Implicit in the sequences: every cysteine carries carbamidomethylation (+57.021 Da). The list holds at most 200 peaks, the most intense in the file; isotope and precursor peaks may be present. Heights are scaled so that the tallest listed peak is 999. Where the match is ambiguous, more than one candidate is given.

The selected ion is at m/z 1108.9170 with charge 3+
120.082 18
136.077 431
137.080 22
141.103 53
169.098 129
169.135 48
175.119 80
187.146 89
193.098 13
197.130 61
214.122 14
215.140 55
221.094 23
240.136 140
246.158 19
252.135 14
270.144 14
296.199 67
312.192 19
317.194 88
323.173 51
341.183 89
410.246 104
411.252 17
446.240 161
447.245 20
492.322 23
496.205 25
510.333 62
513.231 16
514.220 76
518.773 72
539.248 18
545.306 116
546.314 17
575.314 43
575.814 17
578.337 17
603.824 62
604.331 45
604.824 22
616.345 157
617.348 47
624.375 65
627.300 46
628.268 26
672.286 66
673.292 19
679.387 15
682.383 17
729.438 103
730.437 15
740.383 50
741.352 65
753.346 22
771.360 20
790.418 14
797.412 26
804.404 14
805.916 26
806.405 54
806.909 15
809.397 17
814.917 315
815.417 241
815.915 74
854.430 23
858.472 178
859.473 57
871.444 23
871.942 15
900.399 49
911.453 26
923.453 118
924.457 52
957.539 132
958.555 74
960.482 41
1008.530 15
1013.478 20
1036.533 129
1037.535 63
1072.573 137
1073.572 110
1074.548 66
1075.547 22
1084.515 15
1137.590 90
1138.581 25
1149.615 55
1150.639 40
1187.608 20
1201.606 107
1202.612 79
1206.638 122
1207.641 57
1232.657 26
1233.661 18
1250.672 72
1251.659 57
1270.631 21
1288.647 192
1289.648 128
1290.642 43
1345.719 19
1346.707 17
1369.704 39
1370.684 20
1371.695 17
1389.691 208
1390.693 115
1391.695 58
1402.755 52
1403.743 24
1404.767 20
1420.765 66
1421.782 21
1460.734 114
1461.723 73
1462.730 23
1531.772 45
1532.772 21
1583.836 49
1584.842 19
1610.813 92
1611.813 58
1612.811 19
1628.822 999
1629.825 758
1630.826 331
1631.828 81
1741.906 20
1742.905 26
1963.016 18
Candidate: TLPVVNPATEDIIGYIPAATSEDVELAVEAAR
Match confidence: near certain, 99%
Mods: none; Calculated monoisotopic mass: 3323.7137 Da; Backbone bonds with an ion: 24 of 31; Protein match: Aminoaldehyde dehydrogenase ALDH10A9, peroxisomal (ALDH10A9, Q9STS1); Species: Arabidopsis thaliana; Measured neutral mass: 3323.729 Da
Assigned peaks: [(136.077, "immonium Y"), (137.080, "immonium Y isotope"), (141.103, "PA-CO internal"), (169.098, "PA internal"), (175.119, "y1"), (187.146, "a2"), (193.098, "GY-CO internal"), (197.130, "b2-H2O"), (214.122, "VN internal"), (215.140, "b2"), (221.094, "GY internal"), (240.136, "PAA internal"), (246.158, "y2"), (252.135, "PAT-H2O internal"), (270.144, "PAT internal"), (296.199, "PVV internal"), (312.192, "b3"), (317.194, "y3"), (341.183, "PAAT internal"), (446.240, "y4"), (447.245, "y4 isotope"), (492.322, "b5-H2O"), (510.333, "b5"), (514.220, "PATED internal"), (545.306, "y5"), (546.314, "y5 isotope"), (578.337, "PVVNPA internal"), (616.345, "y6"), (617.348, "y6 isotope"), (624.375, "b6"), (627.300, "PATEDI internal"), (729.438, "y7"), (730.437, "y7 isotope"), (805.916, "y16-H2O(2+)"), (806.405, "y16-NH3(2+)"), (806.909, "y16-NH3(2+) isotope"), (814.917, "y16(2+)"), (815.417, "y16(2+) isotope"), (815.915, "y16(2+) 2nd isotope"), (858.472, "y8"), (859.473, "y8 isotope"), (871.444, "y17(2+)"), (871.942, "y17(2+) isotope"), (957.539, "y9"), (1037.535, "y30(3+)"), (1072.573, "y10"), (1073.572, "y10 isotope"), (1137.590, "b11"), (1201.606, "y11"), (1202.612, "y11 isotope"), (1232.657, "b12-H2O"), (1233.661, "b12-H2O isotope"), (1250.672, "b12"), (1270.631, "y12-H2O"), (1288.647, "y12"), (1289.648, "y12 isotope"), (1290.642, "y12 2nd isotope"), (1389.691, "y13"), (1390.693, "y13 isotope"), (1391.695, "y13 2nd isotope"), (1402.755, "b14-H2O"), (1420.765, "b14"), (1460.734, "y14"), (1531.772, "y15"), (1532.772, "y15 isotope"), (1583.836, "b15"), (1584.842, "b15 isotope"), (1610.813, "y16-H2O"), (1611.813, "y16-H2O isotope"), (1612.811, "y16-H2O 2nd isotope"), (1628.822, "y16"), (1629.825, "y16 isotope"), (1630.826, "y16 2nd isotope"), (1631.828, "y16 3rd isotope"), (1741.906, "y17"), (1742.905, "y17 isotope")]

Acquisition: Sample species: Arabidopsis thaliana. Recorded for this sample: strain: Col-0; genotype: wild type; material: seedlings (cotyledons); treatment: lincomycin; time: 6 days after sowing; extract: soluble protein fraction. The proteins were cleaved with trypsin. Acquisition instrument: Q Exactive.